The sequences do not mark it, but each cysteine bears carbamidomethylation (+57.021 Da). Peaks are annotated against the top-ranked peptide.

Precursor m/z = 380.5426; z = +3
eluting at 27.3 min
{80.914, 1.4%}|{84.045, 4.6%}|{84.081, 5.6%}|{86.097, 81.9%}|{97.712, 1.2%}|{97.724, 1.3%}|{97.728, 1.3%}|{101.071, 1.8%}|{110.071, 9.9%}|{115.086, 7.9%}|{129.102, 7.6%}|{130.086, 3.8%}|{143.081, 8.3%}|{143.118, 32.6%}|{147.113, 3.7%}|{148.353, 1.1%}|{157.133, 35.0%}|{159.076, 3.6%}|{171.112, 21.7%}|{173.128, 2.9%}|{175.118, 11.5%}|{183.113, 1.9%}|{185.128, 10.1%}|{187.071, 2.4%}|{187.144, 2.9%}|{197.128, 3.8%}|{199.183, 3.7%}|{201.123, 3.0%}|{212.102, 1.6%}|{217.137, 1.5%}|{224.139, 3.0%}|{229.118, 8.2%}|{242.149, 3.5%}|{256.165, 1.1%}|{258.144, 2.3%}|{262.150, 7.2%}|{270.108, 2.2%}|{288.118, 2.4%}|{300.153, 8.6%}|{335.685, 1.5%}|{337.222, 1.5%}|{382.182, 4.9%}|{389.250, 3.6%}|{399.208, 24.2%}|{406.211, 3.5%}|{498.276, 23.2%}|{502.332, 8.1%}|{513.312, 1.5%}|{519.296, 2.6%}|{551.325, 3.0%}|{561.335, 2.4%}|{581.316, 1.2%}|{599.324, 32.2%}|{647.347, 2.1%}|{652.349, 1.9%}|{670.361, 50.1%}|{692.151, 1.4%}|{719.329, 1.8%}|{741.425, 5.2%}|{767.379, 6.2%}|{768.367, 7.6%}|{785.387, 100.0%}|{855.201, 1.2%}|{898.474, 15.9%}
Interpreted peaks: 86.097 immonium L/I, 110.071 immonium H, 115.086 int AA-CO, 143.081 int AA, 143.118 a2, 157.133 int AL-CO, 159.076 int DA-CO, 171.112 b2, 173.128 int TV-CO, 175.118 y1, 183.113 int TV-H2O, 185.128 int AL, 187.071 int DA, 201.123 int TV, 224.139 b3-H2O, 229.118 int LD, 242.149 b3, 256.165 int AAL, 262.150 y2, 270.108 int DAT-H2O, 288.118 int DAT, 300.153 int ALD, 335.685 y6²⁺, 337.222 b4-H2O, 382.182 y3-NH3, 399.208 y3, 498.276 y4, 581.316 y5-H2O, 599.324 y5, 652.349 y6-H2O, 670.361 y6, 767.379 y7-H2O, 768.367 y7-NH3, 785.387 y7, 898.474 y8
Best candidate: VAALDATVHSR
Confidence in the match: 99%
Other contenders: n/a
Molecular formula: C48H82N16O16
Calculated mass: 1138.6095 Da
Mass error: -3.1 ppm
Explained intensity: 86%
Bonds covered: 9 of 10
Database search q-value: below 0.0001
Taxon: Schistosoma mansoni
Observed mass: 1138.606 Da

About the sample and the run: Sample origin: Schistosoma mansoni. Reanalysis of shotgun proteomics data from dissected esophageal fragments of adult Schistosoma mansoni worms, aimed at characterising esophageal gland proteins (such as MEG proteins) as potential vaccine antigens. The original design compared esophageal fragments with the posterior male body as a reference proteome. Experimental condition: material: esophageal fragment of adult worm; time: adult, 45 days after mouse infection. The enzyme used for digestion was trypsin. These spectra were measured on Q Exactive HF.